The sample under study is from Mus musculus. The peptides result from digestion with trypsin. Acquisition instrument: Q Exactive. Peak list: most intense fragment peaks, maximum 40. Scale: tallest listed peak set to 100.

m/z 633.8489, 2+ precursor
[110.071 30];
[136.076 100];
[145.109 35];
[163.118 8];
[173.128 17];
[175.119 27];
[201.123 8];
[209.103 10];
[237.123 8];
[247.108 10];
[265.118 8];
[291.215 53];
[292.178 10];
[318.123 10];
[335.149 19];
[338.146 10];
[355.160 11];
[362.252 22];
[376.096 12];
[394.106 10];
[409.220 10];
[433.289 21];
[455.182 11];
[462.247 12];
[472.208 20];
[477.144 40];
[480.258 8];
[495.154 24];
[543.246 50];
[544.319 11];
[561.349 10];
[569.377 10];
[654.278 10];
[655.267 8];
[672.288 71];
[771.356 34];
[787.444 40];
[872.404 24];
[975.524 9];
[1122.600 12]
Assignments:
whole tag: 145.11
y1: 291.22
b1: 292.18
int(PEQ): 355.16
y2: 362.25
y3: 433.29
b3-H2O: 462.25
b3: 480.26
y4-NH3: 544.32
y4: 561.35
y6: 787.44
y8: 975.52
Proposed sequence: (itraq4)-FSTPEQAAK(itraq4)
Estimated confidence: almost certain, 99%
Formula: C51[13C]6H91N13[15N]2O17
Theoretical neutral mass: 1265.6859 Da
Precursor error: -2.1 ppm
Share of listed intensity explained: 28%
Bond coverage: 6 of 8
Species: Mus musculus
Order taken from the database: S2-T3, P4-E5